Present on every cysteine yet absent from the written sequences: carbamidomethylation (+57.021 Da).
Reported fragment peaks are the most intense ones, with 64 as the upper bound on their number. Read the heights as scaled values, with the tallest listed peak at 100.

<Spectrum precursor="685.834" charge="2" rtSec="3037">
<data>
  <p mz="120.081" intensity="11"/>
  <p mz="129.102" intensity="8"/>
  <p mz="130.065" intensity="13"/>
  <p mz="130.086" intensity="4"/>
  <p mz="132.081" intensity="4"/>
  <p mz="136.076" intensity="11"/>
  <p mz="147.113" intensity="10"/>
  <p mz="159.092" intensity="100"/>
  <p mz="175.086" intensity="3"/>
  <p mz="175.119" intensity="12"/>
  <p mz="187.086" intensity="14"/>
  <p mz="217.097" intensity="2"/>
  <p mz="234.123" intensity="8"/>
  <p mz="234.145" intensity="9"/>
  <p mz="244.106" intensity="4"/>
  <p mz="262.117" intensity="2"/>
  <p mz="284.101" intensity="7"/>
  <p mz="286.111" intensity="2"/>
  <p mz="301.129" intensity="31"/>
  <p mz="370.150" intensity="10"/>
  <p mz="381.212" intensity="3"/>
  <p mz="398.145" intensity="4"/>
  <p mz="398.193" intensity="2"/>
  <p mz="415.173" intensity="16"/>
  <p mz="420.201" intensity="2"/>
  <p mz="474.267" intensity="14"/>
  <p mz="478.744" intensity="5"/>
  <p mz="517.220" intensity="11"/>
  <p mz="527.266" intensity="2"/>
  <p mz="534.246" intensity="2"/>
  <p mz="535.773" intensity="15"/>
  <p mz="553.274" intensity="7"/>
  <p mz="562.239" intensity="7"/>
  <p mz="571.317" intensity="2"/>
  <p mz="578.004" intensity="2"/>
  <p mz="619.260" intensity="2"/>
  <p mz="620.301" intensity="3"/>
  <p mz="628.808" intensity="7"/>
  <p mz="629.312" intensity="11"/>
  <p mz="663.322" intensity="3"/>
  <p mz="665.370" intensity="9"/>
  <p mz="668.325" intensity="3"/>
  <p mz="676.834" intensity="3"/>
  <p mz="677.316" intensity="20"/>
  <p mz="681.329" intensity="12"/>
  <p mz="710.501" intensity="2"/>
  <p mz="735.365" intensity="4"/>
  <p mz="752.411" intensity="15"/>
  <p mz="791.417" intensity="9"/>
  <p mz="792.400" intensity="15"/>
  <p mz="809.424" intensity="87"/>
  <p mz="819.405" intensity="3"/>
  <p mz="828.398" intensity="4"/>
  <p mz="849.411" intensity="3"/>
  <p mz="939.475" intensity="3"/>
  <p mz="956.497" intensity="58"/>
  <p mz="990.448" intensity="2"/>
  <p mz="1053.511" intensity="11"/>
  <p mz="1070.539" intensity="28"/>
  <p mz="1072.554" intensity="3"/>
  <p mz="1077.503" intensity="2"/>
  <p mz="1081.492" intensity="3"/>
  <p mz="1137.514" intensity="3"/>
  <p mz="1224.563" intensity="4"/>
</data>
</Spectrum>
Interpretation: GGWNFGSQRFSK, 99%
Bonds covered: 9 of 11
What each peak is:
| m/z | ion |
|---|---|
| 120.081 | imm F |
| 129.102 | y1-H2O |
| 130.086 | y1-NH3 |
| 147.113 | y1 |
| 159.092 | imm W |
| 234.123 | internal NF-CO |
| 234.145 | y2 |
| 244.106 | internal GW |
| 262.117 | internal NF |
| 301.129 | b3 |
| 381.212 | y3 |
| 398.145 | b4-NH3 |
| 415.173 | b4 |
| 478.744 | y8++ |
| 527.266 | y9-NH3++ |
| 534.246 | a5 |
| 535.773 | y9++ |
| 562.239 | b5 |
| 619.260 | b6 |
| 620.301 | y10-NH3++ |
| 628.808 | y10++ |
| 665.370 | y5 |
| 676.834 | precursor-H2O++ |
| 677.316 | precursor-NH3++ |
| 735.365 | y6-NH3 |
| 752.411 | y6 |
| 791.417 | y7-H2O |
| 792.400 | y7-NH3 |
| 809.424 | y7 |
| 939.475 | y8-NH3 |
| 956.497 | y8 |
| 990.448 | b9 |
| 1053.511 | y9-NH3 |
| 1070.539 | y9 |
| 1137.514 | b10 |
| 1224.563 | b11 |

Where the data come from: Species: Homo sapiens. Fragmentation: HCD.